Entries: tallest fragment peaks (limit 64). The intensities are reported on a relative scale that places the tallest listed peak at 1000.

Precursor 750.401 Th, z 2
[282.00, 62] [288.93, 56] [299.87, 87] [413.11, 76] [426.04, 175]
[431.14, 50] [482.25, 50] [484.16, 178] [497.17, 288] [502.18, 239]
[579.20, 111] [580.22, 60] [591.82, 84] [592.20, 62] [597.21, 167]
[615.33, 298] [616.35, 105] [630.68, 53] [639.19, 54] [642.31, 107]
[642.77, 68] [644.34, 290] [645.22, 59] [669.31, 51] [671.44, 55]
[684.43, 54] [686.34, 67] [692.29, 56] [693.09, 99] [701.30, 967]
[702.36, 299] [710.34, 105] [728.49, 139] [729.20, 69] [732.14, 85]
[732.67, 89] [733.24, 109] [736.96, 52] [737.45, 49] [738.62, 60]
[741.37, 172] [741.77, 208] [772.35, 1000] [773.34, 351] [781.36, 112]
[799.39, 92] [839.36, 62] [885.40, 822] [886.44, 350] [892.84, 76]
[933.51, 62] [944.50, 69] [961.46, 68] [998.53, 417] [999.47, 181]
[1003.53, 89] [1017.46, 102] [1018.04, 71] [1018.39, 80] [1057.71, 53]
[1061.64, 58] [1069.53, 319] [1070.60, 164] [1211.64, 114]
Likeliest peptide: DTTLAILAGFAHNR (99%)
Calculated mass: 1498.7892 Da
Bonds covered: 12 of 13
Neutral mass: 1498.787 Da
Order taken from the database: N13-R14
Assignments:
mz,ion
426.04,y3
497.17,y4
644.34,y5
701.30,y6
772.35,y7
885.40,y8
998.53,y9
1069.53,y10
591.82,y11++
642.31,y12++
693.09,y13++
431.14,b4
502.18,b5
615.33,b6
728.49,b7
799.39,b8
1003.53,b10
1211.64,b12
413.11,b4-H2O
484.16,b5-H2O
597.21,b6-H2O
710.34,b7-H2O
781.36,b8-H2O
741.37,p-H2O++
616.35,b6 M+1
645.22,y5 M+1
702.36,y6 M+1
773.34,y7 M+1
886.44,y8 M+1
999.47,y9 M+1
1070.60,y10 M+1

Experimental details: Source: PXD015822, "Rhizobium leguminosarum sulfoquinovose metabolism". The sample analysed here came from Rhizobium cf. leguminosarum. Experimental condition: material: whole cell lysate; treatment: sulfoquinovose. Proteolysis was carried out with trypsin. Note that the data were acquired on LTQ Orbitrap Elite with CID fragmentation. The fragment scans are low resolution (about ±0.5 m/z).